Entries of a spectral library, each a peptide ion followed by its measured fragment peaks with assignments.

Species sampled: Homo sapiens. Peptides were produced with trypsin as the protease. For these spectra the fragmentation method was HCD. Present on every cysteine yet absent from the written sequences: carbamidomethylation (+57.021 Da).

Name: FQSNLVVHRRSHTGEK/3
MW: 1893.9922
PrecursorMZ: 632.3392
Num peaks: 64
147.113 61 y1
165.102 225
186.092 16
218.151 16
242.081 46
258.144 15 y2-18
259.108 92 b2-17
276.133 158 b2
305.182 14
373.209 95
374.211 99
384.226 17
393.714 45
402.234 145
403.239 167
554.296 16 y9^2
567.767 16
571.303 13
571.638 17
577.310 18
577.645 67
578.638 14
583.979 14
589.337 76
599.970 18
600.321 14
603.824 16 y10^2
608.841 18
610.667 14
614.351 19
615.321 52
620.353 18
620.660 105
626.338 36 prec-18^3
626.667 70 prec-17^3
627.289 42
636.277 13
653.364 39 y11^2
653.863 44 b11-18^2
709.908 49 y12^2
733.872 48
737.316 25
737.886 22
746.391 132
746.894 147
766.924 129 y13^2
767.437 86
788.297 36
792.918 18
793.406 38
801.433 85 b14-18^2
801.927 184 b14-17^2
810.440 999 b14^2
811.099 18
827.405 37
857.446 22
865.467 55 y15-18^2
865.957 181 b15-18^2
874.470 186 y15^2
874.965 224 b15^2
879.950 16
884.453 44
884.937 21
1032.361 22
Assignment confidence: confident, 99%

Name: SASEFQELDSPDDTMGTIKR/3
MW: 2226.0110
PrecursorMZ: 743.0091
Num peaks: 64
101.072 159 imm Q
120.081 335 imm F
129.102 646
131.081 672 a2
136.076 173
147.113 155
159.076 550 b2
175.119 456 y1
199.072 211 int SE-18
201.087 90
217.082 393 int SE
218.151 135
228.098 179 b3-18
246.108 326 b3
258.110 151 int QE
272.173 107
276.134 204 int FQ
302.369 633
329.309 100
340.146 105
357.140 390 b4-18
375.152 198 b4
567.284 764 y10^2
574.368 344 y5
610.798 929 y11^2
612.630 97
623.587 91
668.315 554 y12^2
694.858 190
710.390 132
717.391 99
721.355 123
722.359 156
724.383 185
724.855 809 y13^2
731.020 98
732.379 101
733.378 205
733.885 577
734.372 183
736.368 109
737.019 149 prec-18^3
780.364 331 y14-18^2
789.381 999 y14^2
790.371 114
798.083 108
813.407 113
813.914 193
844.396 402 y15-18^2
844.893 633 y15-17^2
853.410 540 y15^2
908.449 114
921.470 145 y8
926.943 711 y16^2
991.458 179 y17^2
997.538 99
1034.973 815 y18^2
1133.553 423 y10
1220.594 365 y11
1335.611 191 y12
2247.811 146
2255.203 174
2262.812 129
2263.691 107
Assignment confidence: confident, 99%

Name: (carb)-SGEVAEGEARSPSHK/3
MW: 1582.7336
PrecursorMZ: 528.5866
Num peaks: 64
110.072 199 imm H
113.036 44
129.102 241 y1-18
130.051 62
130.086 79 y1-17
131.045 110 b1
145.061 154
145.098 42
147.113 142 y1
170.056 144 b2-18
173.092 69 int AE-28
187.071 186 int GE
188.067 40 b2
201.088 44 int AE
201.124 41 int EV-28
204.135 60
207.114 48
229.119 42 int EV
244.167 51
246.109 54
274.103 375
286.140 92 int GEV
289.115 51 a3
317.109 317 b3
391.719 46 y7^2
416.179 43 b4
450.234 52
468.256 48 y4
476.240 48 y9-17^2
484.750 219 y9^2
496.256 48
497.737 40
511.737 46
520.745 48
540.266 90 y10-18^2
549.269 225 y10^2
570.781 42
575.786 163 y11-18^2
584.789 999 y11^2
625.319 107 y12-18^2
634.324 713 y12^2
641.339 43
678.311 54
680.340 40
681.335 48
689.839 69 y13-18^2
692.295 77
698.845 132 y13^2
718.354 58 y14-18^2
720.822 49
727.356 322 y14^2
727.857 341 y14^2 M+1
782.430 85 y7
796.378 40
820.472 49
854.409 48
882.407 85
885.410 71
968.494 112 y9
984.475 53
1022.458 82
1040.480 54
1097.539 78 y10
1168.571 63 y11
Assignment confidence: confident, 99%

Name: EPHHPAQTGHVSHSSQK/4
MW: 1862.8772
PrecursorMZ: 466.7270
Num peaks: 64
129.102 551 y1-18
130.087 240 y1-17
141.103 109
147.113 225 y1
181.098 107
191.082 116
209.093 103 b2-18
225.099 99 int SH
235.119 171 int PH
240.134 138
242.108 111 b4-18^2
244.166 151
247.131 250 int HH-28
258.098 205
258.146 90 y2-17
275.125 399 int HH
296.134 95 int TGH
312.157 516
326.152 153 b6-18^2
337.167 125 y6^2
346.151 373 b3-18
349.502 129
362.203 141 y3
386.700 119 y7^2
390.183 120 b7-18^2
405.991 95
406.241 142
427.512 103
433.757 143
434.006 141
438.015 464
438.265 427
443.224 101
449.235 379 y4
455.218 833
455.564 153
457.968 83
458.472 105
462.223 329 prec-18^4
462.474 206 prec-17^4
483.210 999 b4-18
500.917 140 y14^3
515.242 92
523.749 191
534.266 261 y10^2
537.744 226 b10-18^2
547.274 99
580.273 143
586.298 257 y5
587.286 107 b11-18^2
589.289 220 y11-18^2
589.784 280 y11-17^2
592.285 108 int PAQTGH
598.292 144 y11^2
633.815 215 y12^2
637.329 188
651.301 280 b6-18
673.328 683 y6
682.338 235 y13^2
699.334 84 b13-18^2
717.376 84
772.396 256 y7
779.363 111 b7-18
937.431 207 b9-18
Assignment confidence: confident, 99%